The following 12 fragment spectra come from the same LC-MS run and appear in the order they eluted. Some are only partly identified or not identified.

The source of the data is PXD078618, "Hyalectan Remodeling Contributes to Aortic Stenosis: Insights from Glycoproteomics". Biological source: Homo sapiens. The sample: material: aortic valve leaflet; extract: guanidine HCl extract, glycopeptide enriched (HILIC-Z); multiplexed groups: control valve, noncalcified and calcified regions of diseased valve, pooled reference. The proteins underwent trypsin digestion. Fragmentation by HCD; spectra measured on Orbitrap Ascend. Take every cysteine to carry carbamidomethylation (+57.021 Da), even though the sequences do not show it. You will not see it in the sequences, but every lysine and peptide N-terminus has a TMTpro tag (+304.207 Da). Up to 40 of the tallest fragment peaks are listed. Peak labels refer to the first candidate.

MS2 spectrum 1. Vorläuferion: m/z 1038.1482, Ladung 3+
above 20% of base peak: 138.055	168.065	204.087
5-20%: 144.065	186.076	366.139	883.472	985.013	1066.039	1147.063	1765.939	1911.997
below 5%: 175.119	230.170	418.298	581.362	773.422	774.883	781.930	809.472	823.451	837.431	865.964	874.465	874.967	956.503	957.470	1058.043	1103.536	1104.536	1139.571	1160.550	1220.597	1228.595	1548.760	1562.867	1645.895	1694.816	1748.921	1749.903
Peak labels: 175.119 = y1; 418.298 = b1; 581.362 = b2; 809.472 = b4; 138.055 = ox HexNAc fragment; 144.065 = ox HexNAc fragment; 168.065 = ox HexNAc-2H2O; 186.076 = ox HexNAc-H2O; 204.087 = ox HexNAc; 366.139 = ox HexHexNAc; 781.930 = Y0(2+); 883.472 = Y1(2+); 956.503 = Y1+Fuc(2+); 985.013 = Y2(2+); 1058.043 = Y2+Fuc(2+); 1066.039 = Y3(2+); 1147.063 = Y4(2+); 1562.867 = Y0; 1765.939 = Y1; 1911.997 = Y1+Fuc
Top hit: LYLDHNNLTR plus an N-glycan near 1550 Da; its composition is open
Confidence: good, 90%
Observed mass: 3111.423 Da

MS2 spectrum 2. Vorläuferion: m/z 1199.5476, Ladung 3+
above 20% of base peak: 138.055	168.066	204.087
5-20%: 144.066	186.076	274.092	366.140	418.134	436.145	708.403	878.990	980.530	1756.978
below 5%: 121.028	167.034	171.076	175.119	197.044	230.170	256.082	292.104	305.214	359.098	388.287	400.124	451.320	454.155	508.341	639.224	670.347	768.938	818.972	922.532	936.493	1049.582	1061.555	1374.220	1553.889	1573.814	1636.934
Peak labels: 451.320 = y1; 708.403 = y3; 922.532 = y5; 138.055 = ox HexNAc fragment; 144.066 = ox HexNAc fragment; 168.066 = ox HexNAc-2H2O; 186.076 = ox HexNAc-H2O; 204.087 = ox HexNAc; 274.092 = ox NeuAc-H2O; 292.104 = ox NeuAc; 366.140 = ox HexHexNAc; 878.990 = Y1(2+); 980.530 = Y2(2+); 1061.555 = Y3(2+); 1553.889 = Y0; 1756.978 = Y1; 305.214 = cleaved tag
Top hit: GGN(+2042.72)VTLPCK
Confidence: good, 90%
Chemical formula: C133[13C]14H244N20[15N]4O75S
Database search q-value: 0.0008
Observed mass: 3595.621 Da

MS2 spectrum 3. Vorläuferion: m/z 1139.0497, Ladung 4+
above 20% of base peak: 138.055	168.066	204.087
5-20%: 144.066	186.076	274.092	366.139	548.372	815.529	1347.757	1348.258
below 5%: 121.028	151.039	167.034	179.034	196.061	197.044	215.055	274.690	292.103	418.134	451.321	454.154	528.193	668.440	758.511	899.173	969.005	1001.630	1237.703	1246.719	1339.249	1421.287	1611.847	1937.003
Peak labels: no ion series assigned
Top hit: no reliable match
Observed mass: 4552.170 Da

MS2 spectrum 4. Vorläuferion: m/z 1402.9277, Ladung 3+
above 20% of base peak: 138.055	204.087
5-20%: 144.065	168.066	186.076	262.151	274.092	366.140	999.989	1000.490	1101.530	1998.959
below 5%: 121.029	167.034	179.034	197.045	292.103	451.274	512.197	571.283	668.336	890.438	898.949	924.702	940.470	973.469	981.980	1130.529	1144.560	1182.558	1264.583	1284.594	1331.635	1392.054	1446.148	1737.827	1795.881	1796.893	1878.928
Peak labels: 262.151 = y2; 571.283 = y5; 668.336 = y6; 973.469 = y9; 1101.530 = y10; 138.055 = ox HexNAc fragment; 144.065 = ox HexNAc fragment; 168.066 = ox HexNAc-2H2O; 186.076 = ox HexNAc-H2O; 204.087 = ox HexNAc; 274.092 = ox NeuAc-H2O; 292.103 = ox NeuAc; 366.140 = ox HexHexNAc; 512.197 = ox HexHexNAcFuc; 999.989 = Y1(2+); 1182.558 = Y3(2+); 1795.881 = Y0; 1998.959 = Y1; 1000.490 = Y1(2+) 13C; 1796.893 = Y0 13C
Top hit: FENQTGFPPPDSR, glycosylated (about 2409 Da of glycan, composition uncertain), taking the precursor as the M+2 isotope peak
Confidence: good, 90%
Observed mass: 4205.761 Da

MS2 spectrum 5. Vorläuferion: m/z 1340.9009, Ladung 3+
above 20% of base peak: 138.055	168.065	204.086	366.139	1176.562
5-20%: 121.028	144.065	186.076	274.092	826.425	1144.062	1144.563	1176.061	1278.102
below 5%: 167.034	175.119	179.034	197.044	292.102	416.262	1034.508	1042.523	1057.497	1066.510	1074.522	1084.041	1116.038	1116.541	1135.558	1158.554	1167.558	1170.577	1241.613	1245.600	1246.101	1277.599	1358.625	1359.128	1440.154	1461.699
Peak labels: 175.119 = y1; 416.262 = y3; 826.425 = b5; 1057.497 = b7; 1170.577 = b8; 1241.613 = b9; 1074.522 = y9-NH3; 138.055 = ox HexNAc fragment; 144.065 = ox HexNAc fragment; 168.065 = ox HexNAc-2H2O; 186.076 = ox HexNAc-H2O; 204.086 = ox HexNAc; 274.092 = ox NeuAc-H2O; 292.102 = ox NeuAc; 366.139 = ox HexHexNAc; 1176.061 = Y1(2+); 1277.599 = Y2(2+); 1358.625 = Y3(2+); 1176.562 = Y1(2+) 13C; 1278.102 = Y2(2+) 13C; 1359.128 = Y3(2+) 13C
Top hit: GTFTDCALAN(+1872.65)M(+15.99)TEQIR
Confidence: good, 90%
Chemical formula: C154[13C]7H263N27[15N]2O84S2
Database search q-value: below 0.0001
Observed mass: 4019.681 Da

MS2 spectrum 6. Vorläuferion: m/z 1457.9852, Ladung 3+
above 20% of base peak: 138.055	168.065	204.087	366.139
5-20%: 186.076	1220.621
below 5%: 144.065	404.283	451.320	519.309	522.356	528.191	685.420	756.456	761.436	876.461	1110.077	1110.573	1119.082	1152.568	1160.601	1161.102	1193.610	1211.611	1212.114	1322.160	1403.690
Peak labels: 451.320 = y1; 522.356 = y2; 685.420 = y3; 756.456 = y4; 404.283 = b1; 519.309 = b2; 761.436 = b4; 876.461 = b5; 1152.568 = b7; 138.055 = ox HexNAc fragment; 144.065 = ox HexNAc fragment; 168.065 = ox HexNAc-2H2O; 186.076 = ox HexNAc-H2O; 204.087 = ox HexNAc; 366.139 = ox HexHexNAc; 528.191 = ox Hex2HexNAc; 1119.082 = Y0(2+); 1220.621 = Y1(2+); 1322.160 = Y2(2+)
Top hit: VDLEDFENNTAYAK with an N-glycan of about 2134 Da, composition not settled, taking the precursor as the M+1 isotope peak
Confidence: good, 90%
Observed mass: 4370.934 Da

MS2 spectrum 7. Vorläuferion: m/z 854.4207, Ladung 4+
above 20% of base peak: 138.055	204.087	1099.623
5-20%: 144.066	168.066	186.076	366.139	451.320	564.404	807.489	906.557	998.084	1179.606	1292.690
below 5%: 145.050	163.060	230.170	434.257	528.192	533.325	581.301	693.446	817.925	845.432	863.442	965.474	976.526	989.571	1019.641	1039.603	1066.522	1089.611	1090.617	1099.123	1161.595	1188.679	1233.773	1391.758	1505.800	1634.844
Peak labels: 451.320 = y1; 564.404 = y2; 693.446 = y3; 807.489 = y4; 906.557 = y5; 1019.641 = y6; 1233.773 = y8; 434.257 = b1; 533.325 = b2; 863.442 = b5; 976.526 = b6; 1089.611 = b7; 1188.679 = b8; 845.432 = b5-H2O; 138.055 = ox HexNAc fragment; 144.066 = ox HexNAc fragment; 168.066 = ox HexNAc-2H2O; 186.076 = ox HexNAc-H2O; 204.087 = ox HexNAc; 366.139 = ox HexHexNAc; 528.192 = ox Hex2HexNAc; 998.084 = Y0(2+); 1099.623 = Y1(2+)
Top hit: EVN(+1419.50)DTLLVNELK
Confidence: good, 90%
Chemical formula: C130[13C]14H242N20[15N]4O68
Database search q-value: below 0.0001
Observed mass: 3413.654 Da

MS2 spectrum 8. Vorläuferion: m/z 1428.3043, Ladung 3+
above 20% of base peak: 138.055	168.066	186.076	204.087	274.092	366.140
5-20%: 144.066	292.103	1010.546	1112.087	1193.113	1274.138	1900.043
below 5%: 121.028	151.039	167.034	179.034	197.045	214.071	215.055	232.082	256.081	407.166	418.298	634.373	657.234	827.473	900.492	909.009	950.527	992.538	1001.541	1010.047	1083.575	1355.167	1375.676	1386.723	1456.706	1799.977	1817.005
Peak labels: 827.473 = y8; 418.298 = b1; 634.373 = b3; 138.055 = ox HexNAc fragment; 144.066 = ox HexNAc fragment; 168.066 = ox HexNAc-2H2O; 186.076 = ox HexNAc-H2O; 204.087 = ox HexNAc; 274.092 = ox NeuAc-H2O; 292.103 = ox NeuAc; 366.140 = ox HexHexNAc; 657.234 = ox HexHexNAcNeuAc; 909.009 = Y0(2+); 1010.546 = Y1(2+); 1083.575 = Y1+Fuc(2+); 1112.087 = Y2(2+); 1193.113 = Y3(2+); 1274.138 = Y4(2+); 1355.167 = Y5(2+); 1817.005 = Y0
Top hit: ITDIEN(+2465.89)GSLANIPR
Confidence: good, 90%
Chemical formula: C167[13C]7H289N27[15N]2O93
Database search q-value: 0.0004
Observed mass: 4281.891 Da

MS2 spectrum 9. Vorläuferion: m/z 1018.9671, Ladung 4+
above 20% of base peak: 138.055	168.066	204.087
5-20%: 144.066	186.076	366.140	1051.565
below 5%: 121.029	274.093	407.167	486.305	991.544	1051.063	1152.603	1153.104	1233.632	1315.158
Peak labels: no ion series assigned
Top hit: not identified
Observed mass: 4071.839 Da

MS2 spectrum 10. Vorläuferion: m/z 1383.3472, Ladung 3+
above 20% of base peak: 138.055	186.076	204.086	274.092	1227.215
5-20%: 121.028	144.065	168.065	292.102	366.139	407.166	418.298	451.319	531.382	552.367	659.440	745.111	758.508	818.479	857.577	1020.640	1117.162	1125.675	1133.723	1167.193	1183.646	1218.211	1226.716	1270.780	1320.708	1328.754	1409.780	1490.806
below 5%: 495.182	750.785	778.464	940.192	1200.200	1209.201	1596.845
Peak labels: 451.319 = y1; 552.367 = y2; 418.298 = b1; 531.382 = b2; 659.440 = b3; 758.508 = b4; 857.577 = b5; 1020.640 = b6; 1133.723 = b7; 1270.780 = b8; 138.055 = ox HexNAc fragment; 144.065 = ox HexNAc fragment; 168.065 = ox HexNAc-2H2O; 186.076 = ox HexNAc-H2O; 204.086 = ox HexNAc; 274.092 = ox NeuAc-H2O; 292.102 = ox NeuAc; 366.139 = ox HexHexNAc; 750.785 = Y0(3+); 818.479 = Y1(3+); 940.192 = Y3(3+); 1125.675 = Y0(2+); 1227.215 = Y1(2+); 1328.754 = Y2(2+); 1409.780 = Y3(2+); 1490.806 = Y4(2+)
Top hit: LLQVVYLHSNN(+1897.68)ITK
Confidence: good, 90%
Chemical formula: C164[13C]14H293N27[15N]4O79
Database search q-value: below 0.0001
Observed mass: 4147.020 Da

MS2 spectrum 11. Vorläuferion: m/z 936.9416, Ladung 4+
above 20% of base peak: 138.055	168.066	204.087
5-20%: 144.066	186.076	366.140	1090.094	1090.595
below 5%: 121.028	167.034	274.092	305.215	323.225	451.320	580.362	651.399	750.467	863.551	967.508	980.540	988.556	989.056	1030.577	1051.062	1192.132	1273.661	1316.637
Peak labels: 451.320 = y1; 580.362 = y2; 651.399 = y3; 750.467 = y4; 863.551 = y5; 138.055 = ox HexNAc fragment; 144.066 = ox HexNAc fragment; 168.066 = ox HexNAc-2H2O; 186.076 = ox HexNAc-H2O; 204.087 = ox HexNAc; 366.140 = ox HexHexNAc; 988.556 = Y0(2+); 1090.094 = Y1(2+); 305.215 = cleaved tag; 989.056 = Y0(2+) 13C; 1090.595 = Y1(2+) 13C
Top hit: NMTLFSDLVAEK carrying about 1769 Da of N-glycan of unsettled composition
Confidence: good, 90%
Observed mass: 3743.737 Da

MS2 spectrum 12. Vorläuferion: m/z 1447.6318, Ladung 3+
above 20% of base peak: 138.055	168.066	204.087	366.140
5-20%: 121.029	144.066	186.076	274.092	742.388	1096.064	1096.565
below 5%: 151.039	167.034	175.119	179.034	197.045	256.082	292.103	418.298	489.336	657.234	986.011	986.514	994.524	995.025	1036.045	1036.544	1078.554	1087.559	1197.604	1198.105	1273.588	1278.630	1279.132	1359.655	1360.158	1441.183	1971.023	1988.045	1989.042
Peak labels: 175.119 = y1; 742.388 = y5; 418.298 = b1; 489.336 = b2; 138.055 = ox HexNAc fragment; 144.066 = ox HexNAc fragment; 168.066 = ox HexNAc-2H2O; 186.076 = ox HexNAc-H2O; 204.087 = ox HexNAc; 366.140 = ox HexHexNAc; 994.524 = Y0(2+); 1096.064 = Y1(2+); 1197.604 = Y2(2+); 1278.630 = Y3(2+); 1359.655 = Y4(2+); 1988.045 = Y0; 995.025 = Y0(2+) 13C; 1096.565 = Y1(2+) 13C; 1198.105 = Y2(2+) 13C; 1279.132 = Y3(2+) 13C; 1989.042 = Y0 13C
Top hit: LANLTQGEDQYYLR with an N-glycan of about 2353 Da, composition not settled
Confidence: good, 90%
Observed mass: 4339.874 Da